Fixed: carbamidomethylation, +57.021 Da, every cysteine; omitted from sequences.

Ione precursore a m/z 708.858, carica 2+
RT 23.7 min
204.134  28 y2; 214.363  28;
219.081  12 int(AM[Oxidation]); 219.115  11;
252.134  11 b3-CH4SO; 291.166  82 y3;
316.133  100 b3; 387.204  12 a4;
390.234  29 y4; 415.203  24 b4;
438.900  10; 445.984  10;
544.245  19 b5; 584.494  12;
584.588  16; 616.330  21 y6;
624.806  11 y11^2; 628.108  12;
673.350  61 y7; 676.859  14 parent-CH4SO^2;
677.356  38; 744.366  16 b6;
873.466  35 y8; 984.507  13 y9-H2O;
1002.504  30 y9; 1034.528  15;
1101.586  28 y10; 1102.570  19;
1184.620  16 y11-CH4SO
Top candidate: PAM[Oxidation]VEK[Lactyl]GPEVSGK, 75% / another sequence or form, 25%
Neutral mass: 1415.701 Da

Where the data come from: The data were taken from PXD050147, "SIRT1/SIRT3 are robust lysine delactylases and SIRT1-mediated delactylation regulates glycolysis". The biological material was derived from Homo sapiens. Experimental condition: strain: HepG2; material: cells; health: hepatoblastoma; genotype: SIRT1 knockout; extract: lysine lactylation peptide enrichment (pan anti-Kla). Digestion of the proteins employed trypsin. The spectra come from Q Exactive HF, and fragmentation was by HCD.